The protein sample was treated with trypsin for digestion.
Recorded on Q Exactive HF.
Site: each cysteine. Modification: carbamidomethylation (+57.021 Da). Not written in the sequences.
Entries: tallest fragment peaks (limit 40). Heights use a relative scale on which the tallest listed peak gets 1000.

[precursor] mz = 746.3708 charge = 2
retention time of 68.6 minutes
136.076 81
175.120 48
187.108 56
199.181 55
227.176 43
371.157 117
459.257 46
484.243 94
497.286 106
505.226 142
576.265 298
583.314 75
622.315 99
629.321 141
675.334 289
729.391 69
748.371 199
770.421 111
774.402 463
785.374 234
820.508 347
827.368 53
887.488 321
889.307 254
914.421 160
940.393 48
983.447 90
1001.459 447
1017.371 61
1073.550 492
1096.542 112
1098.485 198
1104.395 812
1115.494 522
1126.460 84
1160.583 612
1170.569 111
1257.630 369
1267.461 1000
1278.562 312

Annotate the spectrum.
505.226 (y(5)) | 576.265 (y(6)) | 675.334 (y(7)) | 774.402 (y(8)) | 887.488 (y(9)) | 1073.550 (y(11)) | 1160.583 (y(12)) | 1257.630 (y(13)) | 629.321 (y(13)(2+)) | 371.157 (internal PSGE) | 484.243 (internal PSGEI) | 583.314 (internal PSGEIV)

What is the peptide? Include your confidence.
FSPSGEIVVAGGEDK 99%